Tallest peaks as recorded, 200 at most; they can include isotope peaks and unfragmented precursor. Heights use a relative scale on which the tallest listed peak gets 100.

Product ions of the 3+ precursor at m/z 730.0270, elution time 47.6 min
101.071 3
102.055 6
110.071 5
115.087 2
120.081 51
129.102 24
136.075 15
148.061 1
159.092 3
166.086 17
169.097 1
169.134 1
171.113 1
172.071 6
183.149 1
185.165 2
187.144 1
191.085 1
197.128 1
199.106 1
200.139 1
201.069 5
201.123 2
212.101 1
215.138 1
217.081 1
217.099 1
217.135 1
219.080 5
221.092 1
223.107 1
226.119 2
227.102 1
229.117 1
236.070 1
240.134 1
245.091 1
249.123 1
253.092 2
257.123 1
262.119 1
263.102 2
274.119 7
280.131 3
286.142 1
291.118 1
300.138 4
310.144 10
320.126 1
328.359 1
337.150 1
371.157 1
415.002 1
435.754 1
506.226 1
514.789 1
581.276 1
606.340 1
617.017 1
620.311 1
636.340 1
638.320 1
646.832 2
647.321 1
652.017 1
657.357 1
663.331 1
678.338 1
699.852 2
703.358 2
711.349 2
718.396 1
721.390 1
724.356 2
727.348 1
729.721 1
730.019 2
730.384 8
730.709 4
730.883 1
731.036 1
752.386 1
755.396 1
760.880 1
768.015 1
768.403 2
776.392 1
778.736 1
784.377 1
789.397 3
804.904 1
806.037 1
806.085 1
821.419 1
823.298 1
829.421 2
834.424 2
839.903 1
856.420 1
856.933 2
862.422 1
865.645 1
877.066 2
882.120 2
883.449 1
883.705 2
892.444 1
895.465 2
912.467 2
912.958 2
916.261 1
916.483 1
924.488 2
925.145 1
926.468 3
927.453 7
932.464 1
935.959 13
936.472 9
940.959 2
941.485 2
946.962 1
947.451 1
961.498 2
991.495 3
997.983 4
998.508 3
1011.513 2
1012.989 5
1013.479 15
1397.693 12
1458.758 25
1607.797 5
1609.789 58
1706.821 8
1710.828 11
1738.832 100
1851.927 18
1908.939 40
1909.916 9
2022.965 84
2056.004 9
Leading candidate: MSVPQYRPRPANPDEIGNF (very high)
Calculated mass: 2187.0531 Da; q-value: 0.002; Order not shown by the fragments: M1-S2, P4-R7, P8-N12, P13-D14
Fragment ions:
- imm. Q, 101.071
- imm. E, 102.055
- imm. F, 120.081
- imm. Y, 136.075
- y1, 166.086
- int PA, 169.097
- int VP-CO, 169.134
- int IG, 171.113
- int GN, 172.071
- a2, 191.085
- int VP, 197.128
- b2-H2O, 201.069
- int NP, 212.101
- b2, 219.080
- int PQ, 226.119
- y2-H2O, 262.119
- y2-NH3, 263.102
- y2, 280.131
- b3-H2O, 300.138
- y3-NH3, 320.126
- y3, 337.150
- p-NH3 3+, 724.356
- p 3+, 730.019
- a7, 834.424
- b7, 862.422
- b16 2+, 926.468
- y16-NH3 2+, 927.453
- y16 2+, 935.959
- b12, 1397.693
- b14, 1609.789
- a15, 1710.828
- b15, 1738.832
- b16, 1851.927
- b17, 1908.939
- b18, 2022.965

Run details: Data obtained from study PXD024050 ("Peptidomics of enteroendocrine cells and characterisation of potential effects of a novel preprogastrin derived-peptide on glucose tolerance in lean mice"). The material is from Mus musculus. Sample preparation did not include digestion with a protease. Analysis was carried out on Q Exactive.